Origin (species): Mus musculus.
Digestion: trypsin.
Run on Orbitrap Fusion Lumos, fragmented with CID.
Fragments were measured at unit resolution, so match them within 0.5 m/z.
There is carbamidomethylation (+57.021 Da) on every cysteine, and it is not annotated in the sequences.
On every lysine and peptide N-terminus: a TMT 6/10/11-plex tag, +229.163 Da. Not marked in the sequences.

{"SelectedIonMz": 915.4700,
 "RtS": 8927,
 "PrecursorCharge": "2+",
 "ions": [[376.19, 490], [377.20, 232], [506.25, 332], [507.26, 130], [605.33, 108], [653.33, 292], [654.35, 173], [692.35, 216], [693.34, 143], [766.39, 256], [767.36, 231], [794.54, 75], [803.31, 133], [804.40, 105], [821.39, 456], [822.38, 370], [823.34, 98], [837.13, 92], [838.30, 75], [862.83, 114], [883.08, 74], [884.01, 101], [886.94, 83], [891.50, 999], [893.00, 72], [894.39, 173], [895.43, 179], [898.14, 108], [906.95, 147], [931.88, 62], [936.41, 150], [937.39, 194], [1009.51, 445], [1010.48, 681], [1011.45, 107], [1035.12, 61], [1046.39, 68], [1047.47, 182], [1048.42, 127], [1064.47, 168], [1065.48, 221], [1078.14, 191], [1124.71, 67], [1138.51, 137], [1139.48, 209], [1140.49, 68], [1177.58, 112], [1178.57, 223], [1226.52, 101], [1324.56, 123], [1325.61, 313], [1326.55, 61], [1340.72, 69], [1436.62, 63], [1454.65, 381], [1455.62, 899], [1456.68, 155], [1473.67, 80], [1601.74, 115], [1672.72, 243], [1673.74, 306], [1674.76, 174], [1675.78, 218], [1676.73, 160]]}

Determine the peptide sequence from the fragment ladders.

Precursor m/z = 915.4700, charge = 2+, neutral mass = 1828.925 Da.

Take water plus a proton (19.018) as the start and read the y series from the C-terminus:
y1 376.19: +357.17 = K(+229.16)
y ion 605.33: +229.14 = tentatively D + N, or Q + T, order unknown
y ion 692.35: +87.02 = S
y ion 821.39: +129.04 = E
y ion 936.41: +115.02 = D
y ion 1064.47: +128.06 = Q
y ion 1177.58: +113.11 = L/I
y ion 1324.56: +146.98 = F
Final y -> MH+: 505.37 = tentatively E + F, or E + M(+15.99), or L/I + Y, after taking off the terminal +229.16, order unknown

b-ion ladder, read starting at the N-terminus, from a single proton (1.007):
b1 377.20: +376.19 = F with the terminal +229.16
b2 506.25: +129.05 = E
b3 653.33: +147.08 = F
b4 766.39: +113.06 = L/I
b5 894.39: +128.00 = Q
b6 1009.51: +115.12 = D
b7 1138.51: +129.00 = E
b ion 1454.65: +316.14 = tentatively C(+57.02) + R, order unknown
From: last b ion; to: whole peptide (MH+ - H2O); difference: 357.27 = K(+229.16)

That gives FEFLQDES(229.14 Da)K; these steps do not settle the rest. Leu and Ile weigh the same, so both are written L.

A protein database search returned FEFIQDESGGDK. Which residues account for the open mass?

- GGD: calculated 229.070, observed 229.14
Calculated mass 1828.925 Da; observed 1828.925 Da.

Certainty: firm, 99%
Ions assigned: 376.19 y1, 605.33 y4, 692.35 y5, 821.39 y6, 936.41 y7, 1064.47 y8, 1177.58 y9, 1324.56 y10, 377.20 b1, 506.25 b2, 653.33 b3, 766.39 b4, 894.39 b5, 1009.51 b6, 1138.51 b7, 1454.65 b11, 803.31 y6-18, 1046.39 y8-18, 1047.47 y8-17, 507.26 b2 iso1, 1048.42 y8-17 iso1